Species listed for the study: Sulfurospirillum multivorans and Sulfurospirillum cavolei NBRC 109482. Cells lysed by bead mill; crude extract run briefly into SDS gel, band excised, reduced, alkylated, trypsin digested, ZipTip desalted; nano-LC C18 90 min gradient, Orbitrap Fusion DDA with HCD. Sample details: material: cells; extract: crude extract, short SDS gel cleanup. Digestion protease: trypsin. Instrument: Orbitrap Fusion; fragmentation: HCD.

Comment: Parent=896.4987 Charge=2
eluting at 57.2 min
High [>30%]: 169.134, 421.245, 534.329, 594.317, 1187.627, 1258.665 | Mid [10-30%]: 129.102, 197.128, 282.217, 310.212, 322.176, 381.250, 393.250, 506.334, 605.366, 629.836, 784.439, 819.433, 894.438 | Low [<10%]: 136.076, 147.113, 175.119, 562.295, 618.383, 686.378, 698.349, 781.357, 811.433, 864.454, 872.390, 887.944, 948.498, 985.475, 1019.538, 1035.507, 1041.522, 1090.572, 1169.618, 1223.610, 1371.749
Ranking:
1. [-17.0265]-QIPVIAPAATNDKLTEK [0.99]
Error: +2.8 ppm; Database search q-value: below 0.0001; Source protein: Branched-chain amino acid binding protein, LivJ-like (SMUL_2131, A0AA86AN70); Location: 112-128; Measured neutral mass: 1790.983 Da; Residues whose order the peaks leave open: Q1-I2, T10-D12, K13-E16
Identified fragments: 1187.63 (y11+) | 421.25 (b4+) | 534.33 (b5+) | 1258.67 (y12+) | 594.32 (y11++) | 393.25 (a4+) | 322.18 (b3+) | 197.13 (a2+) | 310.21 (internal-IPV) | 506.33 (a5+) | 381.25 (internal-PVIA) | 629.84 (y12++) | 129.10 (y1-H2O+) | 605.37 (b6+) | 784.44 (y15++) | 618.38 (y5+) | 1019.54 (y9+) | 1090.57 (y10+) | 1371.75 (y13+) | 147.11 (y1+) | 1169.62 (y11-H2O+) | 948.50 (y8+) | 686.38 (y13++)